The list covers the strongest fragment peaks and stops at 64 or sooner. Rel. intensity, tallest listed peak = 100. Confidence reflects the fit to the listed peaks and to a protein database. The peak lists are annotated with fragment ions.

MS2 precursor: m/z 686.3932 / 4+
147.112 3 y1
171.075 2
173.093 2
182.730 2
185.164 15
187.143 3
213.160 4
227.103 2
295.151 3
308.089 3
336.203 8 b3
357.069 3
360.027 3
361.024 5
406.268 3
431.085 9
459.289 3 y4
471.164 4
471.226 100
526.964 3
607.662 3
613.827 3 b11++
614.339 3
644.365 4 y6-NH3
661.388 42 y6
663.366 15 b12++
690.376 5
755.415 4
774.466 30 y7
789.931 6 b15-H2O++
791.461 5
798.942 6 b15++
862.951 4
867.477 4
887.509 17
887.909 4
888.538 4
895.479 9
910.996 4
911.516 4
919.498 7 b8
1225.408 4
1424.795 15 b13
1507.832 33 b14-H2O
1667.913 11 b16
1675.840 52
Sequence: VVHLLNDQHLGVVTAATSLITTLAQK
Estimated probability: 90%
Modifications: none | Chemical formula: C122H208N34O37 | Calculated monoisotopic mass: 2741.5440 Da | Bonds covered: 11 of 25 | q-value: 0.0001 | Protein match: AP-2 complex subunit alpha-2 (AP2A2, O94973) | Organism: Homo sapiens | Order taken from the database: V1-H3, L4-Q8, H9-G11, T14-A15, T17-L19, L23-Q25

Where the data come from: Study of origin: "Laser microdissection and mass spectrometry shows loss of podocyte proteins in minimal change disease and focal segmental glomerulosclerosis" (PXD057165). The sample was prepared from Homo sapiens. Experimental condition: material: kidney glomeruli (laser-microdissected, FFPE biopsy); clinical group: membranous nephropathy. Digestion of the proteins employed trypsin. Spectra were acquired on Q Exactive.